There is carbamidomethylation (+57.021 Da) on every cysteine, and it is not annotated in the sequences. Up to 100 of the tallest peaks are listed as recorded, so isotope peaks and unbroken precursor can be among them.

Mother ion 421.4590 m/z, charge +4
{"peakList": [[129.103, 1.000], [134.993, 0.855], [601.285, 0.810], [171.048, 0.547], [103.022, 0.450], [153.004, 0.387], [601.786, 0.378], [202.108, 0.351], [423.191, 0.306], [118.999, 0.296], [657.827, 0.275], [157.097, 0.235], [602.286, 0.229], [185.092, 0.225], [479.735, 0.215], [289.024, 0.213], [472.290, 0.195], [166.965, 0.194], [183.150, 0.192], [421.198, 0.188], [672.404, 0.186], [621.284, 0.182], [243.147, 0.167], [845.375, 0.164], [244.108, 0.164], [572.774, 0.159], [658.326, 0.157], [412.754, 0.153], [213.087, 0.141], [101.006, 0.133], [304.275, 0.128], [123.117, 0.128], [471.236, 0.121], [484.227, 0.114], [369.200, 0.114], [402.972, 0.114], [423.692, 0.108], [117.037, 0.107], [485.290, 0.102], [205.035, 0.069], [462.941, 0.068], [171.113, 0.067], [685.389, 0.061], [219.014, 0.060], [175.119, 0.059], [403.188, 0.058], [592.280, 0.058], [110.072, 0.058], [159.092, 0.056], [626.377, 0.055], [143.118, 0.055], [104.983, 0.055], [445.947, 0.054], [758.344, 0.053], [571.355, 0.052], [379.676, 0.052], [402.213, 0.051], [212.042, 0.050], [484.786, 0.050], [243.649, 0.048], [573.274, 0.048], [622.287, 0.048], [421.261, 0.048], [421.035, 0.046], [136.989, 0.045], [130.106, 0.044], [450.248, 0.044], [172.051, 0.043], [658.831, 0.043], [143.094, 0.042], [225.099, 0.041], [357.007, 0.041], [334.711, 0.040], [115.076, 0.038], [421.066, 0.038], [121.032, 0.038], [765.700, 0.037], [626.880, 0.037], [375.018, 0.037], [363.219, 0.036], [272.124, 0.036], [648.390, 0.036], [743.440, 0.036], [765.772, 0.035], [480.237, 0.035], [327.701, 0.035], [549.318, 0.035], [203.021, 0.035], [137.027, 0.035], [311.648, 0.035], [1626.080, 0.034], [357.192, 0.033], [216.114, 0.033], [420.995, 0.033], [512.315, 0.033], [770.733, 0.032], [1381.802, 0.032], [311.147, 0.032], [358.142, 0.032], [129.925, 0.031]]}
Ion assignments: 175.119 = y1 +R | 369.200 = y3 +GH | 484.227 = y4 +D | 621.284 = y5 +H | 311.147 = y5^2+ | 758.344 = y6 +H | 379.676 = y6^2+ | 845.375 = y7 +S | 423.191 = y7^2+ | 479.735 = y8^2+ +I | 572.774 = y9^2+ +W | 601.285 = y10^2+ +G | 471.236 = y12^3+ +PI | 157.097 = b2 +GV | 272.124 = b3 +D | 592.280 = y10-H2O^2+ | 129.103 = a2 | 357.192 = internal IGW | 110.072 = H immonium | 159.092 = W immonium | 130.106 = a2 13C | 423.692 = y7^2+ 13C | 480.237 = y8^2+ 13C | 573.274 = y9^2+ 13C | 601.786 = y10^2+ 13C | 602.286 = y10^2+ 13C2 | 622.287 = y5 13C
Match: GVDPIGWISHHDGHR (very strong)
Elemental formula: C74H107N25O21
Error: -0.3 ppm
Explained intensity: 37%
Protein: Zinc finger protein 226 (ZNF226, Q9NYT6)
Protein positions: 202-216
Order taken from the database: G1-V2, P4-I5, G13-H14

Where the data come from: organism=Homo sapiens. Sample conditions: strain: U2OS; material: cells; method: Q Exactive HF. Digest: trypsin. Fragmentation used: HCD.